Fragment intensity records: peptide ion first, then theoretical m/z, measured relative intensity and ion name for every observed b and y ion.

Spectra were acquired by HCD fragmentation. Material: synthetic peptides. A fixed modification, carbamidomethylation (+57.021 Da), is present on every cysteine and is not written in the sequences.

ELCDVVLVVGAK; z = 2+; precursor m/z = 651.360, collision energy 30
147.113   7 y1
218.150   3 y2
243.134   14 b2
275.171   30 y3
374.240   37 y4
403.165   5 b3
473.308   28 y5
518.192   6 b4
530.297   25 y10^2
586.392   59 y6
617.260   4 b5
685.461   100 y7
716.328   2 b6
784.529   38 y8
829.412   2 b7
899.556   61 y9
1059.587   56 y10

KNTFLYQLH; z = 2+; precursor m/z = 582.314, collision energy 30
156.077   100 y1
269.161   29 y2
344.193   6 b3
384.208   1 b6^2
397.219   11 y3
491.261   4 b4
560.283   24 y4
604.345   10 b5
673.367   16 y5
767.409   9 b6
820.435   12 y6
895.467   9 b7
921.483   22 y7
1008.551   16 b8
1035.526   24 y8

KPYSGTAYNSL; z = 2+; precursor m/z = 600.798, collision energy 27
132.102   24 y1
219.134   74 y2
226.155   9 b2
333.177   14 y3
389.218   9 b3
434.714   5 b8^2
476.250   4 b4
491.735   18 b9^2
496.240   6 y4
535.251   39 b10^2
634.320   13 b6
705.357   78 b7
868.420   89 b8
982.463   100 b9
1069.495   29 b10

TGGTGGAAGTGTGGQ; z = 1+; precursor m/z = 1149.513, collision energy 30
216.098   20 b3
317.146   28 b4
362.167   20 y4
374.167   22 b5
419.188   32 y5
502.226   54 b7
520.236   40 y6
573.263   70 b8
577.258   100 y7
630.284   64 b9
648.295   68 y8
719.332   24 y9
731.332   36 b10
776.353   22 y10
788.353   24 b11
833.375   18 y11
889.401   20 b12
991.444   22 y13

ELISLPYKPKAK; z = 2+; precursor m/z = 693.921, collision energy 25
147.113   3 y1
218.150   5 y2
243.134   32 b2
356.218   11 b3
416.258   6 y7^2
443.250   17 b4
443.298   18 y4
472.800   2 y8^2
516.316   10 y9^2
556.334   6 b5
571.393   3 y5
572.858   22 y10^2
620.869   3 b11^2
629.400   4 y11^2
734.456   3 y6
831.509   100 y7
944.593   10 y8
1031.625   28 y9
1144.709   7 y10
1169.693   3 b10
1240.730   2 b11

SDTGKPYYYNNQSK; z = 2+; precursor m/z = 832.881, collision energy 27
147.113   2 y1
203.066   2 b2
234.145   5 y2
304.114   3 b3
361.135   7 b4
476.246   4 y4
489.230   12 b5
586.283   3 b6
588.770   3 y9^2
590.289   5 y5
652.283   2 b11^2
652.817   6 y10^2
681.328   4 y11^2
731.852   27 y12^2
749.346   4 b7
753.353   9 y6
789.365   1 y13^2
912.410   4 b8
916.416   6 y7
1075.473   3 b9
1079.479   4 y8
1176.532   100 y9
1189.516   2 b10
1303.559   1 b11
1361.648   2 y11
1431.618   3 b12
1518.650   1 b13